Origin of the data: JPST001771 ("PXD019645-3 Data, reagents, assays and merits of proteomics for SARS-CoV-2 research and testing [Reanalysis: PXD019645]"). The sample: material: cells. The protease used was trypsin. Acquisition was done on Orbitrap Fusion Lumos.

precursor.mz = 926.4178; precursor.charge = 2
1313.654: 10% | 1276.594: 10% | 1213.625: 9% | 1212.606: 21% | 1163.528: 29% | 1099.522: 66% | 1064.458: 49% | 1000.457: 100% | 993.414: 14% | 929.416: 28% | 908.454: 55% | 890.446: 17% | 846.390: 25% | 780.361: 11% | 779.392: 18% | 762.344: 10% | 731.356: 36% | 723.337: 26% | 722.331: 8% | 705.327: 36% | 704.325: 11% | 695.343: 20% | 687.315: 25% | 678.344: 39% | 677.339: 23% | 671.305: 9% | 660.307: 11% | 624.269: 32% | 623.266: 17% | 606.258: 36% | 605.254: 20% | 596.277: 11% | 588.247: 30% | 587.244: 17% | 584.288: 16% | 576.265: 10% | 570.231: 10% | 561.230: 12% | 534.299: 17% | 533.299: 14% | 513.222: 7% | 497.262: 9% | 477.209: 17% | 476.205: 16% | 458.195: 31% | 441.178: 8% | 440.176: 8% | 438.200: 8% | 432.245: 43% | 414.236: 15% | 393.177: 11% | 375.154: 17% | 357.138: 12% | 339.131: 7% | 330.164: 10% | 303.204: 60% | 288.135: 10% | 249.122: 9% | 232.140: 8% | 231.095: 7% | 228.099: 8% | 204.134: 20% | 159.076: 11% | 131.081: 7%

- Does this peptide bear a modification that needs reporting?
  Yes, this peptide carries oxidation on M10.

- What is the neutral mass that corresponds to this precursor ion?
  Neutral mass = 2 × (m/z − 1.00728) = 1850.821 Da.

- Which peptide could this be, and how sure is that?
  SASDNTLVAM[Oxidation]DFSGHAGR [99%]

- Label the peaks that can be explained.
  1000.46: y10-CH4SO, 1099.52: y11-CH4SO, 1064.46: y10, 731.36: y7, 1163.53: y11, 929.42: y9-CH4SO, 846.39: y8, 1212.61: y12-CH4SO, 584.29: y6, 993.41: y9, 159.08: b2, 1276.59: y12, 1313.65: y13-CH4SO, 497.26: y5, 671.31: b7-H2O, 228.10: b3-H2O, 232.14: y2, 131.08: a2